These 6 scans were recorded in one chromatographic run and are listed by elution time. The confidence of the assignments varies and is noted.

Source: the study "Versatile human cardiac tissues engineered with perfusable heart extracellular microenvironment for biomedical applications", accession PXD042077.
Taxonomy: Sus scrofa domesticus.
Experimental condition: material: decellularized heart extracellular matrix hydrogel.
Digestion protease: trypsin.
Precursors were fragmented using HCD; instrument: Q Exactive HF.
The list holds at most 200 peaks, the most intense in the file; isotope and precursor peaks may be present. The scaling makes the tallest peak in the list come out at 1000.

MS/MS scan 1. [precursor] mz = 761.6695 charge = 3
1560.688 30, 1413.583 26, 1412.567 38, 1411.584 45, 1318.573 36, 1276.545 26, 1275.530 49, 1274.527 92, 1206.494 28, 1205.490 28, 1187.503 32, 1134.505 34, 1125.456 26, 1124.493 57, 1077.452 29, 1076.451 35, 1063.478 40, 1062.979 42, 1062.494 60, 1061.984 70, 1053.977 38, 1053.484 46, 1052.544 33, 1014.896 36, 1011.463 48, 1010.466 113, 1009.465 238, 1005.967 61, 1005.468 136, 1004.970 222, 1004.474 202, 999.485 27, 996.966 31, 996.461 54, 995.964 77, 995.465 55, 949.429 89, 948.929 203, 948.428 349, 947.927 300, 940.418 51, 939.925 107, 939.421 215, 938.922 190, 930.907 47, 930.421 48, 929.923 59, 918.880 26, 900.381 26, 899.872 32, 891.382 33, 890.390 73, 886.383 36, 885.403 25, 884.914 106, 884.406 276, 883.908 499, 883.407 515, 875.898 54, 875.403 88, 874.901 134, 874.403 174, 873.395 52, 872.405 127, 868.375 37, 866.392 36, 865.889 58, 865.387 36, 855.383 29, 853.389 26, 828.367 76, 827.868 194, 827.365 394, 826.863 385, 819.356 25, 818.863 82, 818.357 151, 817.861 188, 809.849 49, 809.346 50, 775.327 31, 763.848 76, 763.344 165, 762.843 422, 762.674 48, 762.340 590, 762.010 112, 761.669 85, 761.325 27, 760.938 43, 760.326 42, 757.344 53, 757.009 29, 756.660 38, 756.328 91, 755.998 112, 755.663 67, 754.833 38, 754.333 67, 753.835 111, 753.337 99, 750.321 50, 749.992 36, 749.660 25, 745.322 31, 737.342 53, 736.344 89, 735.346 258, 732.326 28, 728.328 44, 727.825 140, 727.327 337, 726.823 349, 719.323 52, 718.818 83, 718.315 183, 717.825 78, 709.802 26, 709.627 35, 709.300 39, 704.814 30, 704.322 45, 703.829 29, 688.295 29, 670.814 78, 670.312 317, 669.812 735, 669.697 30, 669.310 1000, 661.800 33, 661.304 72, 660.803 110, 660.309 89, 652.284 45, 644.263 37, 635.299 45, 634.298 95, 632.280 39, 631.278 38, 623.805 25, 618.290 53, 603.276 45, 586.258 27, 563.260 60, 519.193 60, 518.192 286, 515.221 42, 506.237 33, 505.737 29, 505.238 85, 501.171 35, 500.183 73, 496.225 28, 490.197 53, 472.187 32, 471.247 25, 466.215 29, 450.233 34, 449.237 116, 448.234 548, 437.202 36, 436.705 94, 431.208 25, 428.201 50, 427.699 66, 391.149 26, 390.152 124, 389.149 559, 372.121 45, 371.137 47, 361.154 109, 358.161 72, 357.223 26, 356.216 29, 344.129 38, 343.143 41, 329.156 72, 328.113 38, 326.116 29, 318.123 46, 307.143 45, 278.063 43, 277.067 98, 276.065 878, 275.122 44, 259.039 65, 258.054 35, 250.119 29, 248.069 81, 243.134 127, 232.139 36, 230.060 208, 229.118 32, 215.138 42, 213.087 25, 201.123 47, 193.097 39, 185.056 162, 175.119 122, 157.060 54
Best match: C[+57.0215]DLELEAN[+0.9840]GRDHHTADLC[+57.0215]R [almost certain, 99%]
Elemental formula: C90H143N31O35S2; Mass error: +2.7 ppm; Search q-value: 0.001
Peak labels:
175.119 y1
201.123 int(DL-CO)
215.138 int(LE-CO)
229.118 int(DL)
243.134 int(LE)
248.069 a2
258.054 b2-H2O
276.065 b2
277.067 b2 iso1
318.123 y2-NH3
329.156 int(N[+0.9840]GR)
356.216 int(LEL)
358.161 int(DLE)
361.154 a3
371.137 b3-H2O
389.149 b3
390.152 int(DHH)
427.699 y7-H2O++
428.201 y7-H2O++ iso1
431.208 y3-NH3
436.705 y7++
437.202 y7++ iso1
448.234 y3
449.237 y3 iso1
466.215 int(GRDH)
471.247 int(DLEL)
490.197 a4
496.225 y8-H2O++
500.183 b4-H2O
505.238 y8++
505.737 y8++ iso1
506.237 y8++ iso2
518.192 b4
519.193 b4 iso1
563.260 y4
631.278 b5
632.280 y10-NH3++
634.298 y5
635.299 y5 iso1
660.309 y11-H2O++
660.803 y11-NH3++
661.304 y11-NH3++ iso1
661.800 y11-NH3++ iso2
669.310 y11++
669.812 y11++ iso1
670.312 y11++ iso2
670.814 y11++ iso3
717.825 y12-H2O++
718.315 y6-NH3
719.323 y6-NH3 iso1
726.823 y12++
727.327 y12++ iso1
727.825 y12++ iso2
728.328 y12++ iso3
735.346 y6
736.344 y6 iso1
737.342 y6 iso2
753.337 y13-H2O++
753.835 y13-NH3++
754.333 y13-NH3++ iso1
754.833 y13-NH3++ iso2
755.663 p-H2O+++
755.998 p-NH3+++
756.328 p-NH3+++ iso1
756.660 p-NH3+++ iso2
761.669 p+++
762.010 p+++ iso1
817.861 y14-H2O++
818.357 y14-H2O++ iso1
818.863 y14-H2O++ iso2
826.863 y14++
827.365 y14++ iso1
827.868 y14++ iso2
828.367 y14++ iso3
855.383 y7-NH3
872.405 y7
874.403 y15-H2O++
874.901 y15-H2O++ iso1
875.403 y15-H2O++ iso2
875.898 y15-H2O++ iso3
883.407 y15++
883.908 y15++ iso1
884.406 y15++ iso2
884.914 y15++ iso3
938.922 y16-H2O++
939.421 y16-H2O++ iso1
939.925 y16-H2O++ iso2
947.927 y16++
948.428 y16++ iso1
948.929 y16++ iso2
949.429 y16++ iso3
995.465 y17-H2O++
995.964 y17-NH3++
996.461 y17-NH3++ iso1
996.966 y17-NH3++ iso2
1004.474 y17++
1004.970 y17++ iso1
1005.468 y17++ iso2
1005.967 y17++ iso3
1009.465 y8
1010.466 y8 iso1
1011.463 y8 iso2
1061.984 y18++
1062.494 y18++ iso1
1124.493 y9
1274.527 b11
1275.530 b11 iso1
1411.584 b12

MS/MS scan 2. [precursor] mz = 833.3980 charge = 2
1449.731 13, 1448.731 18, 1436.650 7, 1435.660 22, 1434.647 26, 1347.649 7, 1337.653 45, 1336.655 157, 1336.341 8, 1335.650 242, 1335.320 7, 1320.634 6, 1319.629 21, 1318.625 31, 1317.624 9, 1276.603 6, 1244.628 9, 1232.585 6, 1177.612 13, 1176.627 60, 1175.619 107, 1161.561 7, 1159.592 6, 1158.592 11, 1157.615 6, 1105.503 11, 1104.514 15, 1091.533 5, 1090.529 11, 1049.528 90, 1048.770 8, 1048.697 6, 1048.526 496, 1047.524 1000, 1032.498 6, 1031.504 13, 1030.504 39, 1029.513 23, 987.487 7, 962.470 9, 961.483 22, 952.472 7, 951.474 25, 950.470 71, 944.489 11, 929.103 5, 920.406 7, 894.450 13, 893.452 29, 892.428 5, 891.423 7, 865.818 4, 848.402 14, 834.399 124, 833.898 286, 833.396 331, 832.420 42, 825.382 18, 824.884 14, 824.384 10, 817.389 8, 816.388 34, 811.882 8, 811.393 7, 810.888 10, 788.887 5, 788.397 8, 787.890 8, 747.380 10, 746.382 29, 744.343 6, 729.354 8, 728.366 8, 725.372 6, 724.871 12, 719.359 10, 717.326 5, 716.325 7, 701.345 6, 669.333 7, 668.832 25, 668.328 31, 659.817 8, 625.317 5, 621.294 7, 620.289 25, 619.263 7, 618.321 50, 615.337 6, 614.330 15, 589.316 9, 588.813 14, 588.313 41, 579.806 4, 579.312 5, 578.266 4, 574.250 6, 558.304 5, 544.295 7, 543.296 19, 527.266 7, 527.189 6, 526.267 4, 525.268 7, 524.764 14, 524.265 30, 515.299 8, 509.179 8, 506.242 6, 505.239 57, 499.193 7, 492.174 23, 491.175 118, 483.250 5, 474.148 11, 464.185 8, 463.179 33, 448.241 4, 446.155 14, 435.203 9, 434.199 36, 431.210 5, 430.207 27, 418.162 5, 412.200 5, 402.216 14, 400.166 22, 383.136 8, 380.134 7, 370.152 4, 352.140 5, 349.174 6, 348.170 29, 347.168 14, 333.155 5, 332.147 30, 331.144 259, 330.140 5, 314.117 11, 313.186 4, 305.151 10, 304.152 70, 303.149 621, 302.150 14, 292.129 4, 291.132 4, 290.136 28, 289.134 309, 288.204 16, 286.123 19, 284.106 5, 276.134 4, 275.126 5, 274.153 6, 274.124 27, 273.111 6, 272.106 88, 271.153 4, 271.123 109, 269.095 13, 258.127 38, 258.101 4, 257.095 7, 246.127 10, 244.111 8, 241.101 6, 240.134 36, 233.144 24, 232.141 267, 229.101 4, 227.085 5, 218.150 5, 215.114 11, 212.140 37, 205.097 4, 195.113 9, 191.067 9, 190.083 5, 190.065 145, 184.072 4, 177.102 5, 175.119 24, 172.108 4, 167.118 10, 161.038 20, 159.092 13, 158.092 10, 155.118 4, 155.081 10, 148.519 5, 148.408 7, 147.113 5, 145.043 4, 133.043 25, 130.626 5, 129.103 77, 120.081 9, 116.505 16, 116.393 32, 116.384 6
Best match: [+57.0215]-C[+57.0215]IC[+57.0215]KPGFQLASDGR [highly likely, 90%]
Elemental formula: C69H112N22O22S2; Mass error: +3.1 ppm; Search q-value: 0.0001
Peak labels:
120.081 imm F
133.043 imm C(cam)
155.081 int(PG)
158.092 y1-NH3
175.119 y1
177.102 int(GF-CO)
190.065 a1
191.067 a1 iso1
205.097 int(GF)
215.114 y2-NH3
232.141 y2
233.144 y2 iso1
246.127 int(IC[+57.0215]-CO)
274.124 int(IC[+57.0215])
275.126 int(IC[+57.0215]) iso1
276.134 int(FQ)
289.134 int(C[+57.0215]K)
290.136 int(C[+57.0215]K) iso1
302.150 int(PGF)
303.149 a2
304.152 a2 iso1
313.186 int(QLA)
330.140 y3-NH3
331.144 b2
332.147 b2 iso1
333.155 int(GFQ)
347.168 y3
402.216 int(IC[+57.0215]K)
430.207 int(PGFQ)
431.210 int(PGFQ) iso1
434.199 y4
435.203 y4 iso1
463.179 a3
464.185 a3 iso1
491.175 b3
492.174 b3 iso1
505.239 y5
506.242 y5 iso1
524.265 y10++
524.764 y10++ iso1
525.268 y10++ iso2
543.296 int(PGFQL)
544.295 int(PGFQL) iso1
579.312 y11-H2O++
588.313 y11++
588.813 y11++ iso1
589.316 y11++ iso2
614.330 int(PGFQLA)
615.337 int(PGFQLA) iso1
618.321 y6
659.817 y12-NH3++
668.328 y12++
668.832 y12++ iso1
669.333 y12++ iso2
716.325 b5
717.326 b5 iso1
724.871 y13++
725.372 y13++ iso1
728.366 y7-H2O
729.354 y7-NH3
746.382 y7
747.380 y7 iso1
824.384 p-H2O++
824.884 p-NH3++
825.382 p-NH3++ iso1
833.396 p++
833.898 p++ iso1
834.399 p++ iso2
893.452 y8
894.450 y8 iso1
920.406 b7
950.470 y9
951.474 y9 iso1
952.472 y9 iso2
1029.513 y10-H2O
1030.504 y10-NH3
1031.504 y10-NH3 iso1
1047.524 y10
1048.526 y10 iso1
1049.528 y10 iso2
1157.615 y11-H2O
1158.592 y11-NH3
1159.592 y11-NH3 iso1
1161.561 b9
1175.619 y11
1176.627 y11 iso1
1232.585 b10
1318.625 y12-NH3
1319.629 y12-NH3 iso1
1320.634 y12-NH3 iso2
1335.650 y12
1336.655 y12 iso1
1337.653 y12 iso2
1434.647 b12
1435.660 b12 iso1
1448.731 y13
1449.731 y13 iso1

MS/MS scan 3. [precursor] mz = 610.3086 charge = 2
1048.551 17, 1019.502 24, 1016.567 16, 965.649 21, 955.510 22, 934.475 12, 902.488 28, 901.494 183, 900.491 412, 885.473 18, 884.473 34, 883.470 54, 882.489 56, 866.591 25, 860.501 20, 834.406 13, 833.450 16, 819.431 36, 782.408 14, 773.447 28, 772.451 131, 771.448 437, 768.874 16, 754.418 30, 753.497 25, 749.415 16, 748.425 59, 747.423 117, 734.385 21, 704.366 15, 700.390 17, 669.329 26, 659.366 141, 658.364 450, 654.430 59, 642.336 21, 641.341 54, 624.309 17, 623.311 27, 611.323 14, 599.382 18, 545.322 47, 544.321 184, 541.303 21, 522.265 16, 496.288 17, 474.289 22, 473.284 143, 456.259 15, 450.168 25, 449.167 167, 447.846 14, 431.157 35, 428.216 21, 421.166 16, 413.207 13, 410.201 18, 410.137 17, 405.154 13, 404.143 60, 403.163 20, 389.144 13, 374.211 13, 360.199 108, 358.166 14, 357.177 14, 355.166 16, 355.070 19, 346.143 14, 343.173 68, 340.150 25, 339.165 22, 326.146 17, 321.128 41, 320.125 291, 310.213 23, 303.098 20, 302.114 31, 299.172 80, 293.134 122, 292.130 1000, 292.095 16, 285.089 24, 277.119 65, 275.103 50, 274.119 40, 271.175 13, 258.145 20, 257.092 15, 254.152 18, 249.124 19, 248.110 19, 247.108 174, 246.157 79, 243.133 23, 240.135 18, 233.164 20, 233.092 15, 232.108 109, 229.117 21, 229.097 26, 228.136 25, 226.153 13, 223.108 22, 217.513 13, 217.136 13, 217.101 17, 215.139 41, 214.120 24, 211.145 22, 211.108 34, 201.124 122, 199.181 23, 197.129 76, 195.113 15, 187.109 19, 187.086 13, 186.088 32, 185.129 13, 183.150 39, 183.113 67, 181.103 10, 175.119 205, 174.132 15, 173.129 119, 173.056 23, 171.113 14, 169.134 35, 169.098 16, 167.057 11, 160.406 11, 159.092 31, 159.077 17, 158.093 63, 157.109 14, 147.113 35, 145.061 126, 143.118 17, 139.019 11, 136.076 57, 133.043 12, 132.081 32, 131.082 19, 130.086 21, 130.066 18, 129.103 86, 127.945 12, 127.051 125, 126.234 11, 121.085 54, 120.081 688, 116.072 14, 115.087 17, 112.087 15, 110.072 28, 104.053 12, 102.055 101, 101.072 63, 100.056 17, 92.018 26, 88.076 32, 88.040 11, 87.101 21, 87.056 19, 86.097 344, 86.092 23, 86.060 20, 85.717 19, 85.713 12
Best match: [+57.0215]-DFELNALNAR [more likely than not, 80%] / D[+57.0215]FELNALNAR [less likely, 5%]
Peak labels for the first candidate:
86.097 imm L/I
87.056 imm N
87.101 imm L/I iso1
88.040 imm D
102.055 imm E
112.087 imm R-NH3
120.081 imm F
121.085 imm F iso1
145.061 a1
157.109 y1-H2O
158.093 y1-NH3
173.056 b1
175.119 y1
185.129 int(AL)
186.088 int(NA)
215.139 int(EL-CO)
228.136 int(LN)
243.133 int(EL)
246.157 y2
249.124 int(FE-CO)
277.119 int(FE)
292.130 a2
293.134 a2 iso1
299.172 int(LNA)
302.114 b2-H2O
320.125 b2
321.128 b2 iso1
339.165 int(ELN-H2O)
343.173 y3-NH3
357.177 int(ELN)
360.199 y3
428.216 int(ELNA)
431.157 b3-H2O
449.167 b3
450.168 b3 iso1
456.259 y4-NH3
473.284 y4
474.289 y4 iso1
544.321 y5
545.322 y5 iso1
641.341 y6-NH3
658.364 y6
659.366 y6 iso1
754.418 y7-NH3
771.448 y7
772.451 y7 iso1
773.447 y7 iso2
882.489 y8-H2O
883.470 y8-NH3
884.473 y8-NH3 iso1
885.473 y8-NH3 iso2
900.491 y8
901.494 y8 iso1

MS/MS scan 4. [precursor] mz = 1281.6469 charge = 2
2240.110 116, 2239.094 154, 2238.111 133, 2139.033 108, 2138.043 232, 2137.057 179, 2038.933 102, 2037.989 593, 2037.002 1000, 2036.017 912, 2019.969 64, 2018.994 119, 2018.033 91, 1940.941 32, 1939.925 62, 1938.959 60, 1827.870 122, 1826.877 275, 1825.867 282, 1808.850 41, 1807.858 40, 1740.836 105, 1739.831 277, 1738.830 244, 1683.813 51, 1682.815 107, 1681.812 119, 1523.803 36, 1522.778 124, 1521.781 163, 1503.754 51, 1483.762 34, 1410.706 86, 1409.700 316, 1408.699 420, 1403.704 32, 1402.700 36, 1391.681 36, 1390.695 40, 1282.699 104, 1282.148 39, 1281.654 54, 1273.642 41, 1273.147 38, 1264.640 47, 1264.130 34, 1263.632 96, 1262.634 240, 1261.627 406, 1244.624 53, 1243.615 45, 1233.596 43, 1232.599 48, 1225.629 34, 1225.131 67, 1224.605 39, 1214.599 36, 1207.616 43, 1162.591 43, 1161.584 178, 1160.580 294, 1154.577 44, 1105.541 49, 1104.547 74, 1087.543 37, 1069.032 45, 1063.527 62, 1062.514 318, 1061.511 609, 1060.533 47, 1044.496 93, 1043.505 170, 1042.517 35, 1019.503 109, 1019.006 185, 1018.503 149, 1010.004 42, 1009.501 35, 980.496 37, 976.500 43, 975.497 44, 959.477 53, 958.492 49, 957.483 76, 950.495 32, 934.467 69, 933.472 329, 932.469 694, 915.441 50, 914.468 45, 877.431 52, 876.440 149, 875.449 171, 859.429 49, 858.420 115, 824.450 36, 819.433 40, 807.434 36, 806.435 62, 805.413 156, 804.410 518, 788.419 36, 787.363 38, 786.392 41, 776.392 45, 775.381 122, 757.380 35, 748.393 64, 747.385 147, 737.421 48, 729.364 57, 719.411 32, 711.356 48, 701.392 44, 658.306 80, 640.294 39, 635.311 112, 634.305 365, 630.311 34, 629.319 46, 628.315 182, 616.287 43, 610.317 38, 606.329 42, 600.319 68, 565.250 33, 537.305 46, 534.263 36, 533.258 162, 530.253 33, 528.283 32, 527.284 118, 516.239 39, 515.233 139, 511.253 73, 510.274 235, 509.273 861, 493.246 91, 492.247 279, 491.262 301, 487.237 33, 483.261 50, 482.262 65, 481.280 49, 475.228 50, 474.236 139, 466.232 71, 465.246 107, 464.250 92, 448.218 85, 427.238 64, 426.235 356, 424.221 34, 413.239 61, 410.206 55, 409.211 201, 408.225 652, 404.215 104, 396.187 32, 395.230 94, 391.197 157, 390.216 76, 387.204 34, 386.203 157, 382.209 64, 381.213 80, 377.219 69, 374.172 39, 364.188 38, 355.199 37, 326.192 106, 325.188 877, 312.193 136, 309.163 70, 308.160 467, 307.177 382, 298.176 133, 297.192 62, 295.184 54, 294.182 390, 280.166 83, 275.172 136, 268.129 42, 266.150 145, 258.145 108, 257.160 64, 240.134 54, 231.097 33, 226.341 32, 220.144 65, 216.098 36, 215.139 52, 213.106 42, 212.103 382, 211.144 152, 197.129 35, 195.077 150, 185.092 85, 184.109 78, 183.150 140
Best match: NPLTTPLSGC[+57.0215]LFTVEGAGLTEEQK [more likely than not, 75%]
Peak labels:
183.150 int(PL-CO)
184.109 a2
195.077 b2-NH3
197.129 int(LT-H2O)
211.144 int(PL)
212.103 b2
213.106 b2 iso1
215.139 int(LT)
231.097 int(TE)
257.160 y2-H2O
258.145 y2-NH3
275.172 y2
280.166 int(PLS-H2O)
294.182 int(PLT-H2O)
295.184 int(PLT-H2O) iso1
297.192 a3
298.176 int(PLS)
307.177 b3-H2O
308.160 b3-NH3
309.163 b3-NH3 iso1
312.193 int(PLT)
325.188 b3
326.192 b3 iso1
355.199 int(PLSG)
386.203 y3-H2O
387.204 y3-H2O iso1
404.215 y3
408.225 b4-H2O
409.211 b4-NH3
413.239 int(PLTT)
426.235 b4
427.238 b4 iso1
509.273 b5-H2O
510.274 b5-H2O iso1
527.284 b5
528.283 b5 iso1
533.258 y4
534.263 y4 iso1
606.329 b6-H2O
628.315 int(PLSGC[+57.0215]L)
629.319 int(PLSGC[+57.0215]L) iso1
634.305 y5
635.311 y5 iso1
719.411 b7-H2O
737.421 b7
747.385 y6
748.393 y6 iso1
804.410 y7
805.413 y7 iso1
806.435 b8-H2O
807.434 b8-H2O iso1
824.450 b8
858.420 y8-NH3
859.429 y8-NH3 iso1
875.449 y8
914.468 y9-H2O
915.441 y9-NH3
932.469 y9
933.472 y9 iso1
934.467 y9 iso2
1009.501 y19-H2O++
1010.004 y19-H2O++ iso1
1018.503 y19++
1019.006 y19++ iso1
1019.503 y19++ iso2
1043.505 y10-H2O
1061.511 y10
1062.514 y10 iso1
1063.527 y10 iso2
1069.032 y20++
1160.580 y11
1161.584 y11 iso1
1162.591 y11 iso2
1243.615 y12-H2O
1244.624 y12-H2O iso1
1261.627 y12
1262.634 y12 iso1
1263.632 y12 iso2
1264.640 y12 iso3
1390.695 y13-H2O
1391.681 y13-NH3
1402.700 b13
1403.704 b13 iso1
1408.699 y13
1409.700 y13 iso1
1410.706 y13 iso2
1483.762 b14-H2O
1521.781 y14
1522.778 y14 iso1
1681.812 y15
1682.815 y15 iso1
1683.813 y15 iso2
1738.830 y16
1739.831 y16 iso1
1740.836 y16 iso2
1807.858 y17-H2O
1808.850 y17-H2O iso1
1825.867 y17
1826.877 y17 iso1
1827.870 y17 iso2
1938.959 y18
2018.994 y19-NH3
2036.017 y19
2137.057 y20
2138.043 y20 iso1
2139.033 y20 iso2
2238.111 y21

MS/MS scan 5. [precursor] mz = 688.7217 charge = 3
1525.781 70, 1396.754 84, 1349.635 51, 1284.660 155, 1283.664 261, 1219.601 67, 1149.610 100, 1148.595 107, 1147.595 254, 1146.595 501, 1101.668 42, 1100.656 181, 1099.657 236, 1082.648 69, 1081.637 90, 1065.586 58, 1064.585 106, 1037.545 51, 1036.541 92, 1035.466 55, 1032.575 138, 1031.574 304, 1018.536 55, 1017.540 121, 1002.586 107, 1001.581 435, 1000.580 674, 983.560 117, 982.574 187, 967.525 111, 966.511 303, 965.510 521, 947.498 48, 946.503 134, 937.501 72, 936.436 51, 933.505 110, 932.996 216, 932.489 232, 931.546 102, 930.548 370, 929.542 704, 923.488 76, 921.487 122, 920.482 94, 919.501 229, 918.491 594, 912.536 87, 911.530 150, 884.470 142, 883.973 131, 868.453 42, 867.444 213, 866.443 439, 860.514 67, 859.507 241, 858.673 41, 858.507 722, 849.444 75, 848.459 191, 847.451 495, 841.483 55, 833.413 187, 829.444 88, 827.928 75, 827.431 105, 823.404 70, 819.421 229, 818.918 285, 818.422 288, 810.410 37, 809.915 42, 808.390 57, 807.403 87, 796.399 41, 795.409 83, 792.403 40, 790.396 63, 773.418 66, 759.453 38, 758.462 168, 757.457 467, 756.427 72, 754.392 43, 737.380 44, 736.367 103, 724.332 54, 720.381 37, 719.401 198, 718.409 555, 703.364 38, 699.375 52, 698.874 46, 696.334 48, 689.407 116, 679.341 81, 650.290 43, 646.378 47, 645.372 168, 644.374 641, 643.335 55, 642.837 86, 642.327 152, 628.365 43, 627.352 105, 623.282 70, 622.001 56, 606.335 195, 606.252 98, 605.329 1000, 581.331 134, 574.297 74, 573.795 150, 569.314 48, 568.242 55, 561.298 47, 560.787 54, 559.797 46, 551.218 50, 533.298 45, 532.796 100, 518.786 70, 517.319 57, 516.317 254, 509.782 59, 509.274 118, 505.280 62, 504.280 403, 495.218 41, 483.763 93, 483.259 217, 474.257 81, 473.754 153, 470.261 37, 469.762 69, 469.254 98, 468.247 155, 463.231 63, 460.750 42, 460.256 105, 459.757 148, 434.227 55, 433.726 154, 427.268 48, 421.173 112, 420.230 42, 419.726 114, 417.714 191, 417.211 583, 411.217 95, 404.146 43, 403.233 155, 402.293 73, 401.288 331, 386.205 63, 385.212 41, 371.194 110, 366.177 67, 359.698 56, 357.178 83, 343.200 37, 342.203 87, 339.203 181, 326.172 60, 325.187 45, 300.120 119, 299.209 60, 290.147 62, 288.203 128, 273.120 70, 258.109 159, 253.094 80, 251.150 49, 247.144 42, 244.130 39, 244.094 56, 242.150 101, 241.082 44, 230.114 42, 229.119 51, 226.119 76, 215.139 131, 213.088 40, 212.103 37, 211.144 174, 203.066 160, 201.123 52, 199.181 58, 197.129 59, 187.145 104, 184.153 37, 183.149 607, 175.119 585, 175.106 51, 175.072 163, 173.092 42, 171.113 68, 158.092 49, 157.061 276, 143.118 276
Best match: [+57.0215]-LKQEYFVVAATLQDIIR [more likely than not, 80%]
Peak labels:
143.118 a1
158.092 y1-NH3
171.113 b1
175.119 y1
226.119 int(AAT-H2O)
242.150 int(VAA)
244.130 int(AAT)
288.203 y2
299.209 b2
325.187 int(TLQ-H2O)
342.203 int(DII)
343.200 int(TLQ)
357.178 int(LQD)
386.205 int(KQE)
401.288 y3
402.293 y3 iso1
421.173 int(QEY)
427.268 b3
433.726 b6++
434.227 b6++ iso1
470.261 int(LQDI)
483.259 b7++
483.763 b7++ iso1
509.274 int(YFVV)
516.317 y4
517.319 y4 iso1
532.796 b8++
533.298 b8++ iso1
559.797 b9-NH3++
568.242 int(QEYF)
627.352 y5-NH3
644.374 y5
645.372 y5 iso1
646.378 y5 iso2
757.457 y6
758.462 y6 iso1
841.483 y7-NH3
858.507 y7
859.507 y7 iso1
860.514 y7 iso2
866.443 b6
867.444 b6 iso1
868.453 b6 iso2
911.530 y8-H2O
912.536 y8-H2O iso1
929.542 y8
930.548 y8 iso1
931.546 y8 iso2
965.510 b7
966.511 b7 iso1
982.574 y9-H2O
983.560 y9-NH3
1000.580 y9
1001.581 y9 iso1
1002.586 y9 iso2
1032.575 p++
1064.585 b8
1065.586 b8 iso1
1081.637 y10-H2O
1082.648 y10-H2O iso1
1099.657 y10
1100.656 y10 iso1
1101.668 y10 iso2

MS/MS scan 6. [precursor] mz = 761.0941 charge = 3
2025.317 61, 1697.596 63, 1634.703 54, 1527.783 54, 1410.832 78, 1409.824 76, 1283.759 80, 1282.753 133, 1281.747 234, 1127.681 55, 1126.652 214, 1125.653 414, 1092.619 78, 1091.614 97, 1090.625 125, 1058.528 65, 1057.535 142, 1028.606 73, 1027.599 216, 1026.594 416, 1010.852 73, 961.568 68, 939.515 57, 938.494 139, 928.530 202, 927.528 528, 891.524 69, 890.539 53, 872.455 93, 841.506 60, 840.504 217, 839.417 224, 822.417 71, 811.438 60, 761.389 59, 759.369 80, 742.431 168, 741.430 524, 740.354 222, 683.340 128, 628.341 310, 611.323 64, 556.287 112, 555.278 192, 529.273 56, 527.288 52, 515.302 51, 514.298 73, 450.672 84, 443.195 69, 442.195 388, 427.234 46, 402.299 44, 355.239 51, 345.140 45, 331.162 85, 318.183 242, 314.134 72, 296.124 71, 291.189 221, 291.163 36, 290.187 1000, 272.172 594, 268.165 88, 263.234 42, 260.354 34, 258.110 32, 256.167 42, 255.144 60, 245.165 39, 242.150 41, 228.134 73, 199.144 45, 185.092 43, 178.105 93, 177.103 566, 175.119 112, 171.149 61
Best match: [+57.0215]-FLPSEQIQGVVVSVINLEPR [about even, 60%]
Peak labels:
171.149 int(VV-CO)
175.119 y1
177.103 a1
178.105 a1 iso1
185.092 int(PS)
199.144 int(VV)
228.134 int(IN)
242.150 int(QI)
255.144 y2-NH3
256.167 int(GVV)
258.110 int(EQ)
272.172 y2
290.187 a2
291.189 a2 iso1
296.124 int(PSE-H2O)
314.134 int(PSE)
318.183 b2
345.140 int(SEQ)
427.234 int(QIQG)
442.195 int(PSEQ)
443.195 int(PSEQ) iso1
514.298 y4
515.302 y4 iso1
555.278 int(PSEQI)
556.287 int(PSEQI) iso1
611.323 y5-NH3
628.341 y5
683.340 int(PSEQIQ)
741.430 y6
742.431 y6 iso1
759.369 b6
840.504 y7
841.506 y7 iso1
872.455 b7
927.528 y8
928.530 y8 iso1
1026.594 y9
1027.599 y9 iso1
1028.606 y9 iso2
1057.535 b9
1125.653 y10
1126.652 y10 iso1
1281.747 y12
1282.753 y12 iso1
1283.759 y12 iso2
1409.824 y13
1410.832 y13 iso1